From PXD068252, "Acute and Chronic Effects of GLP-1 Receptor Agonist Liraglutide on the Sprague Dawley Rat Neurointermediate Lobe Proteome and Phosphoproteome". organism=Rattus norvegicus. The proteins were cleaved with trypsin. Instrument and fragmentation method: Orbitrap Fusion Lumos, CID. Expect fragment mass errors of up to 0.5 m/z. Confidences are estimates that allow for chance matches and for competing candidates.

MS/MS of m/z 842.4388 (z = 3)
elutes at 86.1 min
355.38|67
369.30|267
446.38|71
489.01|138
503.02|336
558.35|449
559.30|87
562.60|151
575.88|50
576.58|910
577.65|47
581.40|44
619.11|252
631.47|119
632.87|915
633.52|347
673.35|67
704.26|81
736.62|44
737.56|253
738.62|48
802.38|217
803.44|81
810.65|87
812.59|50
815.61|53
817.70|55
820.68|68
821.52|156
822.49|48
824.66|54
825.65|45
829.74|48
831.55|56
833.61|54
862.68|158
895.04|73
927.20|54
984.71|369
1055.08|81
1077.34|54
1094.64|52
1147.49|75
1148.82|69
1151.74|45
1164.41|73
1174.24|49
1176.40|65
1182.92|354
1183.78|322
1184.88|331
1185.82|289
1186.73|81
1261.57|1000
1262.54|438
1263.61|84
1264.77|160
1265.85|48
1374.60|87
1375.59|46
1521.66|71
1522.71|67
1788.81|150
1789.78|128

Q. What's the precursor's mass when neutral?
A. In daltons, 2524.295, from (m/z − 1.00728) × 3.

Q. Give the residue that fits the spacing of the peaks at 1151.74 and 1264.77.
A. The gap comes to 113.03. The residue that fits is leucine or isoleucine (L/I), residue mass 113.08.

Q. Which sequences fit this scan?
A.
  [TMTpro]-K[TMTpro]PGIFIPSC[Carbamidomethyl]DEDGYYR, 99%

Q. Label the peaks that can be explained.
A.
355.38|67 [n/a]
369.30|267 [b1++]
446.38|71 [b3++]
489.01|138 [n/a]
503.02|336 [b4++]
558.35|449 [y4]
559.30|87 [y4 13C]
562.60|151 [n/a]
575.88|50 [n/a]
576.58|910 [b5++]
577.65|47 [n/a]
581.40|44 [n/a]
619.11|252 [n/a]
631.47|119 [y10++]
632.87|915 [b6++]
633.52|347 [n/a]
673.35|67 [y5]
704.26|81 [n/a]
736.62|44 [n/a]
737.56|253 [b1]
738.62|48 [b1 13C]
802.38|217 [y6]
803.44|81 [y6 13C]
810.65|87 [n/a]
812.59|50 [n/a]
815.61|53 [n/a]
817.70|55 [n/a]
820.68|68 [n/a]
821.52|156 [n/a]
822.49|48 [n/a]
824.66|54 [n/a]
825.65|45 [n/a]
829.74|48 [n/a]
831.55|56 [n/a]
833.61|54 [n/a]
862.68|158 [b10++]
895.04|73 [y15++]
927.20|54 [b11++]
984.71|369 [b12++]
1055.08|81 [n/a]
1077.34|54 [y8]
1094.64|52 [b14++]
1147.49|75 [y9-NH3]
1148.82|69 [n/a]
1151.74|45 [b5]
1164.41|73 [y9]
1174.24|49 [n/a]
1176.40|65 [b15++]
1182.92|354 [n/a]
1183.78|322 [n/a]
1184.88|331 [n/a]
1185.82|289 [n/a]
1186.73|81 [n/a]
1261.57|1000 [y10]
1262.54|438 [y10 13C]
1263.61|84 [n/a]
1264.77|160 [b6]
1265.85|48 [b6 13C]
1374.60|87 [y11]
1375.59|46 [y11 13C]
1521.66|71 [y12]
1522.71|67 [y12 13C]
1788.81|150 [y15]
1789.78|128 [y15 13C]